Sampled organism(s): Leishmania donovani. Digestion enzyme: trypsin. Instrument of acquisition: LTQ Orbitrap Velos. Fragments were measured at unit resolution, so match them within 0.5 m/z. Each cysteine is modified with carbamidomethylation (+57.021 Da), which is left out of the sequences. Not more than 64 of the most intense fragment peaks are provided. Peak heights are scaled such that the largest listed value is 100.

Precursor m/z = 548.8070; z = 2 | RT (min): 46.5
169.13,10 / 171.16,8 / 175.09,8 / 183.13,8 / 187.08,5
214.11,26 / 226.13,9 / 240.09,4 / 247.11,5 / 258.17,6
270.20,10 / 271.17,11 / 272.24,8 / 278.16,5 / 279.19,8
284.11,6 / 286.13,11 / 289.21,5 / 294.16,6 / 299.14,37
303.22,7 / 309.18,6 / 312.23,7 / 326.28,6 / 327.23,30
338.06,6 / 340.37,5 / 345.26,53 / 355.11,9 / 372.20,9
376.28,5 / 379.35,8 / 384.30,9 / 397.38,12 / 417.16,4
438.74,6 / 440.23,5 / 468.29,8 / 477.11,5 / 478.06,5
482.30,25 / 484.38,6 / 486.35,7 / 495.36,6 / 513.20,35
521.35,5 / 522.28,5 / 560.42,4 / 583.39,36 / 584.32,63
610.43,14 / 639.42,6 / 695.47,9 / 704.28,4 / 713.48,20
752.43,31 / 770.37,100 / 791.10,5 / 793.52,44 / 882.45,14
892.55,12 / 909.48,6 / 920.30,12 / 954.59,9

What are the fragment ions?
345.26 y3 +PTK, 584.32 y6 +PAA, 713.48 y7 +E, 770.37 y8 +G, 954.59 y10 +AI, 214.11 b3 +AAA, 327.23 b4 +I, 384.30 b5 +G, 513.20 b6 +E, 610.43 b7 +P, 752.43 b9 +AA, 695.47 y7-H2O, 309.18 b4-H2O, 495.36 b6-H2O, 299.14 a4

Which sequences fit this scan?
AAAIGEPAAPTK 0.99

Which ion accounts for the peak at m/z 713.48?
The peak at m/z 713.48 belongs to y7, i.e. the last 7 residues (EPAAPTK), charge 1+.

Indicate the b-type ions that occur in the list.
b3, b4, b5, b6, b7 and b9.